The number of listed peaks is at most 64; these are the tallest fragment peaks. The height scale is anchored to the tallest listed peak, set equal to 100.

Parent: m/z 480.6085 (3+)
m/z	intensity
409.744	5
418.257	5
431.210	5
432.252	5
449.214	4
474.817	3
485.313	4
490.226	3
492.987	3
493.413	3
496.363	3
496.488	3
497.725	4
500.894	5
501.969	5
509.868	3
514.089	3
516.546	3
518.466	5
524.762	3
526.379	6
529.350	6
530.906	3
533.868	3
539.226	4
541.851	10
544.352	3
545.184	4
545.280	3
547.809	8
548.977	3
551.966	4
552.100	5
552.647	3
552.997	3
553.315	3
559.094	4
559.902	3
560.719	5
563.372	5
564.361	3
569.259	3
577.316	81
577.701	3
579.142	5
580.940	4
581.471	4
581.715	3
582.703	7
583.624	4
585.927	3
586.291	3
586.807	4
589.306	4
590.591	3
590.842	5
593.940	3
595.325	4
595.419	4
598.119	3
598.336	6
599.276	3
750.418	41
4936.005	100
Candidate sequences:
1. IHKEEIIPFWK: 75%
Peak labels: internal-PFW 431.210 | b7^2 432.252 | y4 577.316 | y9^2 595.325 | b6 750.418

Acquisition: The sample was prepared from Clostridioides difficile 630. Sample conditions: strain: 630; method: 15N metabolic labelling; ZIC-HILIC fractionation; nanoLC FT-ICR MS/MS. For digestion, trypsin was used.